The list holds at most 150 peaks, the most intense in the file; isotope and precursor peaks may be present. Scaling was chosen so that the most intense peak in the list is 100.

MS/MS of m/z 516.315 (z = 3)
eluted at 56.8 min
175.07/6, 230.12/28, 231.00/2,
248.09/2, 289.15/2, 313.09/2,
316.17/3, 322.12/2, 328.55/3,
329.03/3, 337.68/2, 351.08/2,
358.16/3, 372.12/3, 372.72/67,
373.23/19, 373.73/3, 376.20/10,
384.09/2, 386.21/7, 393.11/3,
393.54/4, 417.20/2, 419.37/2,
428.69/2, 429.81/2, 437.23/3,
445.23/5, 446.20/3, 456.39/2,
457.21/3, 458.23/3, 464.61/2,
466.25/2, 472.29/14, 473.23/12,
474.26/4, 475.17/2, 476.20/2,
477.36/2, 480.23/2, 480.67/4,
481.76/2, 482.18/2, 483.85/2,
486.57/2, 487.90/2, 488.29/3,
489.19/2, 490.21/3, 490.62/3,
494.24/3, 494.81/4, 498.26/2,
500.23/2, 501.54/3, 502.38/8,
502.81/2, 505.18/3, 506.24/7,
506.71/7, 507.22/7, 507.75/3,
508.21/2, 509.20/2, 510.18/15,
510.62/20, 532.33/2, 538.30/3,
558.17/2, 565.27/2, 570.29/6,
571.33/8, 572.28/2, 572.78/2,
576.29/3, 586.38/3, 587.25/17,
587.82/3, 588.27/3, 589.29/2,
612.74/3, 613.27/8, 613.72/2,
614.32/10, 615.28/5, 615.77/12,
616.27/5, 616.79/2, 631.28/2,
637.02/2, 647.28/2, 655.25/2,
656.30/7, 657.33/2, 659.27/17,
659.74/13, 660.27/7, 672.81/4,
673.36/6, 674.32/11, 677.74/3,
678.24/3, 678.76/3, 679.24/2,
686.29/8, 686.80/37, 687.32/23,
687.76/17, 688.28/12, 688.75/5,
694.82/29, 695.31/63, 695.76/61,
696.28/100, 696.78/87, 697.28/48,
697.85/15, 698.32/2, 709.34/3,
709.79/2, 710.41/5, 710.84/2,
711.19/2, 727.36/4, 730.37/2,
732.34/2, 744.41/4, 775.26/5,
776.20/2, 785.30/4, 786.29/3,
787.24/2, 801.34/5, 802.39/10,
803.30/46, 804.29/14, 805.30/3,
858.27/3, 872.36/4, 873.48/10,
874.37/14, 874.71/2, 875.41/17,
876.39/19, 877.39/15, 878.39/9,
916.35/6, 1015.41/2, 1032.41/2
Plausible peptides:
  [TMT6plex]-SGVNSELVK[TMT6plex]R | 0.99
Matched intensity: 20% | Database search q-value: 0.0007 | Measured neutral mass: 1545.923 Da
Fragment annotation: y1 at 175.07 | y4 2+ at 372.72 | y5 at 873.48 | y9 2+ at 615.77 | b4 at 587.25 | b5 at 674.32 | b6 at 803.30 | b9 2+ at 686.80 | y3-NH3 at 614.32 | precursor-H2O 3+ at 510.62 | y3-NH3 isotope at 615.28 | b6 isotope at 804.29

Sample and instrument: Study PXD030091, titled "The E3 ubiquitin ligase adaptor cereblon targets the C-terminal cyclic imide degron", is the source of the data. Organisms in this study: Homo sapiens and Bos taurus. Sample conditions: strain: MM.1S; material: cells. Proteins were proteolysed with trypsin. The peptide ions were fragmented by CID; the mass spectrometer was Orbitrap Fusion Lumos. The fragment scans are low resolution (about ±0.5 m/z).